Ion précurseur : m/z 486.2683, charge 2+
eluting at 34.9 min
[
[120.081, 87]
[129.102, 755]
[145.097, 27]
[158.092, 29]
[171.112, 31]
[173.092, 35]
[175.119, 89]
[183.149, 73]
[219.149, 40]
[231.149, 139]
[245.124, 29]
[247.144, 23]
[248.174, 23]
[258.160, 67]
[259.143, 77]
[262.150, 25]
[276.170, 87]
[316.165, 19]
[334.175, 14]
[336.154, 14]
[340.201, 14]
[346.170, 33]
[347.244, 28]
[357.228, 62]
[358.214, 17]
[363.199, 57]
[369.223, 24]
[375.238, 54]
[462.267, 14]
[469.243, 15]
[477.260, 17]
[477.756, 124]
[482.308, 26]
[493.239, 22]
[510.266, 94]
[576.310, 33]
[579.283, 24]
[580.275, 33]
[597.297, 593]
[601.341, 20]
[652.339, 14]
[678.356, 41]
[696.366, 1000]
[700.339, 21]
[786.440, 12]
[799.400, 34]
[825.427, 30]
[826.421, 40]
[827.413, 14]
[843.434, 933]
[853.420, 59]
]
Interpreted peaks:
mz,ion
120.081,imm. F
158.092,y1-NH3
175.119,y1
219.149,internal FV-CO
245.124,y2-NH3
247.144,internal FV
248.174,a2
258.160,b2-H2O
259.143,b2-NH3
262.150,y2
276.170,b2
316.165,internal FVS-H2O
334.175,internal FVS
336.154,internal SFT
346.170,y3-NH3
347.244,a3
357.228,b3-H2O
358.214,b3-NH3
363.199,y3
375.238,b3
462.267,b4
477.260,p-H2O^2
477.756,p-NH3^2
493.239,y4-NH3
510.266,y4
579.283,y5-H2O
580.275,y5-NH3
597.297,y5
678.356,y6-H2O
696.366,y6
825.427,y7-H2O
843.434,y7
Peptide: KFVSFTSR
Reliability: 0.99
Mods: none
Chemical formula: C45H70N12O12
Theoretical neutral mass: 970.5236 Da
Error: -1.6 ppm
Intensity explained: 73%
Taxon: Homo sapiens
Measured neutral mass: 970.522 Da

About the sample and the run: In terms of species, the sample is from Homo sapiens. The experiment used HCD for fragmentation.